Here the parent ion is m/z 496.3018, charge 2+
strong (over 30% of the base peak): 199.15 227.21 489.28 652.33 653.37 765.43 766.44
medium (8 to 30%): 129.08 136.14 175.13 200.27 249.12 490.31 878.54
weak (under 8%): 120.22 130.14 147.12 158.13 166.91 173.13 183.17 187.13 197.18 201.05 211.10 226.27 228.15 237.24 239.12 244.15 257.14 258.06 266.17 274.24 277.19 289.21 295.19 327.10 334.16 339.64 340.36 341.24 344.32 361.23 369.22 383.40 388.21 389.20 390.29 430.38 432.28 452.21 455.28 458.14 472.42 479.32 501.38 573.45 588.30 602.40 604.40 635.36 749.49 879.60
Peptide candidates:
- LLIYKQ[Deamidated]GR	highly likely
Modified residues: deamidation on Q6
Elemental formula: C46H78N12O12
Calculated monoisotopic mass: 990.5862 Da
Explained intensity: 73%
Cleavages seen: 6 of 7
Protein: Protein broad-minded (TBC1D32, Q96NH3)
Location: 439-446
Taxon: Homo sapiens
Peak assignments: y5 = 652.33, a2 = 199.15, b2 = 227.21, y6 = 765.43, y4 = 489.28, y6 13C = 766.44, y5 13C = 653.37, y4 13C = 490.31, y1 = 175.13, imm(Y) = 136.14, y7 = 878.54, y3 = 361.23, b3 = 340.36, y5-NH3 = 635.36, y7 13C = 879.60, y1-NH3 = 158.13

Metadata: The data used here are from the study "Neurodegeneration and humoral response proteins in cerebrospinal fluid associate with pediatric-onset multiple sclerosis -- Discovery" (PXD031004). Source organism: Homo sapiens. Sample details: material: cerebrospinal fluid; time: first demyelinating attack. Cleavage enzyme: trypsin. Measured on Orbitrap Fusion. Low-resolution MS/MS; allow 0.5 m/z on fragment masses.